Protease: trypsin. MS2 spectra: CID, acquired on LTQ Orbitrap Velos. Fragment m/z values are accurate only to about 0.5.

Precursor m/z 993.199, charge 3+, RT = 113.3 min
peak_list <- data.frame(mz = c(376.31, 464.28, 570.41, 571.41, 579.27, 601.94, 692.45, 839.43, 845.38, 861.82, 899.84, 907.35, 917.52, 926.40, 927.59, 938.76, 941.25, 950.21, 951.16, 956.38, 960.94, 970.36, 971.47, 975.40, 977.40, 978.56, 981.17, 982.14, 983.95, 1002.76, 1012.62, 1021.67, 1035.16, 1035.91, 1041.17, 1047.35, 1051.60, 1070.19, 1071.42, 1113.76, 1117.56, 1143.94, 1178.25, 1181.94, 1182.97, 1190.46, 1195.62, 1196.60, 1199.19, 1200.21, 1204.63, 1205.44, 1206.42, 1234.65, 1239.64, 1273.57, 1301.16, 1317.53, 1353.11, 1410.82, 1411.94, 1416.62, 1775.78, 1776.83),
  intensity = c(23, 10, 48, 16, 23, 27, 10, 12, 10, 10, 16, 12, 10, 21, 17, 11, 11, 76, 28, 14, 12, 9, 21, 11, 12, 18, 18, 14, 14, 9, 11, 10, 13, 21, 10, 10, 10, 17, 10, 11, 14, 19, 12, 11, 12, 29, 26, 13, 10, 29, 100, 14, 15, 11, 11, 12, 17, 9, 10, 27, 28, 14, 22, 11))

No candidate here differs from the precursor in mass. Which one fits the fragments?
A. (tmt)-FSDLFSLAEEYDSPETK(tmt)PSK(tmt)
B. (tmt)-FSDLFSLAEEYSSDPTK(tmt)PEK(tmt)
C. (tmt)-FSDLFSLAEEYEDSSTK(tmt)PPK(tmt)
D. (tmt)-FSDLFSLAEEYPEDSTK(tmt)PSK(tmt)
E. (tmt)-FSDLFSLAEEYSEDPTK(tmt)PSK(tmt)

The peptide is (tmt)-FSDLFSLAEEYEDSSTK(tmt)PPK(tmt) (C).

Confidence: almost certain, 99%
Fragment assignments: y_1 at 376.31, b_2 at 464.28, y_3 at 570.41, y_3 iso1 at 571.41, b_3 at 579.27, y_7^2+ at 601.94, b_4 at 692.45, b_5 at 839.43, b_6 at 926.40, y_4 at 927.59, y_13-H2O^2+ at 960.94, y_13^2+ at 970.36, b_15^2+ at 975.40, y_15^2+ at 1070.19, y_16^2+ at 1143.94, b_17-H2O^2+ at 1195.62, y_17^2+ at 1200.21, b_17^2+ at 1204.63, b_9 at 1239.64, y_19^2+ at 1301.16, b_13 at 1775.78, b_13 iso1 at 1776.83